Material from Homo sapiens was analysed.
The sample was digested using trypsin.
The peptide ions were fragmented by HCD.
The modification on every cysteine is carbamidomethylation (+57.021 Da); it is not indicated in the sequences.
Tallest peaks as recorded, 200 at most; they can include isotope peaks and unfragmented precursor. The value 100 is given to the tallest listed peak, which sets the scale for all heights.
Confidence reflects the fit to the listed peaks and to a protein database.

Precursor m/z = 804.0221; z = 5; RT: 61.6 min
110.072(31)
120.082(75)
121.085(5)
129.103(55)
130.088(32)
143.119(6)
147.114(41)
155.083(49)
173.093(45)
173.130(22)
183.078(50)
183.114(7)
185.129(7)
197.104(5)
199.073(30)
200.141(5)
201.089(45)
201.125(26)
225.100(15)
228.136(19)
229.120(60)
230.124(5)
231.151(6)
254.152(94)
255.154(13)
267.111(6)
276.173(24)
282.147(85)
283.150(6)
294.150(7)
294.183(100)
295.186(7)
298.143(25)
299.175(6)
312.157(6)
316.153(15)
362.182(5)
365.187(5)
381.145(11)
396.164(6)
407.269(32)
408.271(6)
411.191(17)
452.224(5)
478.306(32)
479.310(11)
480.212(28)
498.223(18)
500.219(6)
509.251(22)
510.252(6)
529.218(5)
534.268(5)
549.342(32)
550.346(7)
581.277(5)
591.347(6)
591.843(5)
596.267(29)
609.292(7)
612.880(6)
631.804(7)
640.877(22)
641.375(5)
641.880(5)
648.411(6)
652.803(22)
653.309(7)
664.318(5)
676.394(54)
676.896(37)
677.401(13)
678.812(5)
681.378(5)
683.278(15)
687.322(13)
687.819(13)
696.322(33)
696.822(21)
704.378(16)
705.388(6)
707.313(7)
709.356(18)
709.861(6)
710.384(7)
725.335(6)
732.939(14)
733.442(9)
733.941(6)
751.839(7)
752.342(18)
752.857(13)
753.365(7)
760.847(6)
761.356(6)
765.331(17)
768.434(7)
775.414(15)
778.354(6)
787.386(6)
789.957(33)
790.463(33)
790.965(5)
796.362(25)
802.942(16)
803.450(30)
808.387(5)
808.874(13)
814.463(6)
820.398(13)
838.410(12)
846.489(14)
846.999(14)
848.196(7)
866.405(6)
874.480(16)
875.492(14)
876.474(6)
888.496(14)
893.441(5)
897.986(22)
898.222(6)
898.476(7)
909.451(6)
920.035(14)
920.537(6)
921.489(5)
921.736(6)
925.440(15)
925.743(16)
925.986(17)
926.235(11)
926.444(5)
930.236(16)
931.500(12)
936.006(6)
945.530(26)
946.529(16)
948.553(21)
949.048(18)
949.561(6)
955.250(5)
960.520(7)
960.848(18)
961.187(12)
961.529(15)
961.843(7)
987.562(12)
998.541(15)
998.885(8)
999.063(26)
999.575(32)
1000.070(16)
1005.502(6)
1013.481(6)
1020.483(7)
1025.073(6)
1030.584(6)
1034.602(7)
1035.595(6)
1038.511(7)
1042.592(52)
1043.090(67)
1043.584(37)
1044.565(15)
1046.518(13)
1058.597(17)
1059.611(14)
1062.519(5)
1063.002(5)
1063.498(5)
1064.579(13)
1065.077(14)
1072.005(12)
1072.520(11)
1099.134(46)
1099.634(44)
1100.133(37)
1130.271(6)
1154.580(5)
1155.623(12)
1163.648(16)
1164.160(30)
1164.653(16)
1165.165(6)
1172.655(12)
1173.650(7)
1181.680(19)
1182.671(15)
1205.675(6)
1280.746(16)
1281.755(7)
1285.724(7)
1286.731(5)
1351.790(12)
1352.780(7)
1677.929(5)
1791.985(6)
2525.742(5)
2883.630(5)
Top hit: EAVESLGNSHLSQNSHELSTGFLNLAVFTREVAALFK
Probability: 99%
Other candidates: none found
PTMs: none
Chemical formula: C178H279N49O57
Bonds covered: 22 of 36
Protein: Arf-GAP with SH3 domain, ANK repeat and PH domain-containing protein 3 (ASAP3, Q8TDY4)
Position in protein: 78-114
Protein's organism: Homo sapiens
Matched peaks:
294.183 → y2
282.147 → b3-H2O
120.082 → immonium F
1043.090 → y19 2+ iso1
229.120 → int. VE
129.103 → y1-H2O
676.394 → y12 2+
1042.592 → y19 2+
183.078 → b2-H2O
1099.134 → y20 2+
173.093 → a2
201.089 → b2
1099.634 → y20 2+ iso1
147.114 → y1
1043.584 → y19 2+ iso2
676.896 → y12 2+ iso1
1100.133 → y20 2+ iso2
789.957 → y14 2+
790.463 → y14 2+ iso1
130.088 → y1-NH3
407.269 → y3
478.306 → y4
549.342 → y5
110.072 → immonium H
1164.160 → y21 2+ iso1
999.063 → y18 2+
201.125 → int. SL
298.143 → int. VES-H2O
276.173 → y2-H2O
173.130 → int. SL-CO
640.877 → y11 2+
948.553 → y17 2+
228.136 → int. LN
1181.680 → y10
960.848 → y26 3+ iso1
498.223 → b5-H2O
949.048 → y17 2+ iso1
411.191 → b4-H2O
1280.746 → y11
1164.653 → y21 2+ iso2
1163.648 → y21 2+
961.529 → y26 3+ iso3
316.153 → int. VES
225.100 → int. SH
846.489 → y15 2+
920.035 → y16 2+
732.939 → y13 2+
677.401 → y12 2+ iso2
1351.790 → y12
931.500 → y25 3+
961.187 → y26 3+ iso2
479.310 → y4 iso1
733.442 → y13 2+ iso1
295.186 → y2 iso1
960.520 → y26 3+
550.346 → y5 iso1
183.114 → int. SL-H2O
1034.602 → y9
185.129 → int. LA
1281.755 → y11 iso1
283.150 → b3-H2O iso1
733.941 → y13 2+ iso2
648.411 → y6
591.347 → y10 2+
396.164 → int. GNSH
725.335 → b14-NH3 2+
920.537 → y16 2+ iso1
267.111 → int. HE
408.271 → y3 iso1
299.175 → int. NLA
200.141 → int. LN-CO
591.843 → y10 2+ iso1
790.965 → y14 2+ iso2
121.085 → immonium F iso1
641.375 → y11 2+ iso1
534.268 → int. FTRE
197.104 → int. SH-CO
230.124 → int. VE iso1
641.880 → y11 2+ iso2